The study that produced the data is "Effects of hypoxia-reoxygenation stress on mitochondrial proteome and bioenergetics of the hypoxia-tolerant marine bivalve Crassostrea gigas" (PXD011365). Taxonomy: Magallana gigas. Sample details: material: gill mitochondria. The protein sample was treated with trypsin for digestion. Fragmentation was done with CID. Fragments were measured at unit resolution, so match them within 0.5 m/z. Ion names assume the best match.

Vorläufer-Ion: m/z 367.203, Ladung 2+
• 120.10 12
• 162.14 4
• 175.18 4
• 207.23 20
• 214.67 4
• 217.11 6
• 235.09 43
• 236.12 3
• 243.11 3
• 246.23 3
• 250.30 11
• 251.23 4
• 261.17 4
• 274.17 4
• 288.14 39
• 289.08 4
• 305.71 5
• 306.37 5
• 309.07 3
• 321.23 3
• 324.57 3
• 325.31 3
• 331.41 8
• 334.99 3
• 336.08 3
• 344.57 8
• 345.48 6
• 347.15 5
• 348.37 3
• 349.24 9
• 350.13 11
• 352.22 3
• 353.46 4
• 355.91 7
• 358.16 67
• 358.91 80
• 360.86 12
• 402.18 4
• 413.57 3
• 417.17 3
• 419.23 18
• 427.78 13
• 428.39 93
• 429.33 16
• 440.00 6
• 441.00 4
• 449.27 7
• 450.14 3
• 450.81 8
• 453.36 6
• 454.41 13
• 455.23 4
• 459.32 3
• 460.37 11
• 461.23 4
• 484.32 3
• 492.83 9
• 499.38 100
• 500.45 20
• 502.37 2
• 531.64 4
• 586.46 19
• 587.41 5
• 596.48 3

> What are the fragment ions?
175.18 y1 +R
331.41 y3 +GV
428.39 y4 +P
499.38 y5 +A
250.30 y5²⁺
586.46 y6 +S
235.09 b2 +FS
460.37 b5 +APG
217.11 b2-H2O
207.23 a2
358.16 precursor-H2O²⁺
429.33 y4 isotope
461.23 b5 isotope
500.45 y5 isotope
587.41 y6 isotope

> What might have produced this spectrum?
1. FSAPGVR | 98%

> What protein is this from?
Uncharacterized protein (CGI_10025210, K1QDU1), residues 184 to 190 (other genes whose proteins hold it: 3).

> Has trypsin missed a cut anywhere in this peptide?
No missed cleavages.